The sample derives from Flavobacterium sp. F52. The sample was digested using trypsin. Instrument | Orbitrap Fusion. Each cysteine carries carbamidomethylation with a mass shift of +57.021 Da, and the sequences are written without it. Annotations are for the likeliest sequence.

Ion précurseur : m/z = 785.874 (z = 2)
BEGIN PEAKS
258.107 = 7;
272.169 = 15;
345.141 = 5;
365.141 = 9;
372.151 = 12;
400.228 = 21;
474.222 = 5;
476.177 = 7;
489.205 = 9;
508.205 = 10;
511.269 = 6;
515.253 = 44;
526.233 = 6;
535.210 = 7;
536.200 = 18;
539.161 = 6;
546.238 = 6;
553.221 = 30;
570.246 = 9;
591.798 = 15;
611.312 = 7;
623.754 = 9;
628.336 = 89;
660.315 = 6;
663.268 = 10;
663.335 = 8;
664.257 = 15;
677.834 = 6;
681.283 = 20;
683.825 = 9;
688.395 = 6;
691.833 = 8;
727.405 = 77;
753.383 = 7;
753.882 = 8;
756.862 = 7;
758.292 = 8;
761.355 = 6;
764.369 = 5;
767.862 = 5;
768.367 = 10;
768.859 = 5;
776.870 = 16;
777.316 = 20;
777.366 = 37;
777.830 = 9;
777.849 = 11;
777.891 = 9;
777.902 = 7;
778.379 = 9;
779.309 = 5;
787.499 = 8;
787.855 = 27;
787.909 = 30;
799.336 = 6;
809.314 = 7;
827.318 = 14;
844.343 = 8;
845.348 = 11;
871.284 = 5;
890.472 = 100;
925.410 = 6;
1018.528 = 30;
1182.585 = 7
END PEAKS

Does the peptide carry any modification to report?
No, nothing to report.

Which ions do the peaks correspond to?
272.169 y2 +PR
400.228 y3 +Q
515.253 y4 +D
628.336 y5 +I
727.405 y6 +V
890.472 y7 +Y
1018.528 y8 +Q
691.833 y11^2+ +SNY
553.221 b5
681.283 b6 +Q
844.343 b7 +Y
611.312 y5-NH3
258.107 b3-H2O
372.151 b4-H2O
535.210 b5-H2O
536.200 b5-NH3
663.268 b6-H2O
664.257 b6-NH3
827.318 b7-NH3
925.410 b8-H2O
776.870 precursor-H2O^2+
777.366 precursor-NH3^2+
365.141 int SNY

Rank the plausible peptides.
STSNYQYVIDQPR [99%]

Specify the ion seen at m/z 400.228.
For m/z 400.228, the assignment is y3: the last 3 residues (QPR), charge 1+.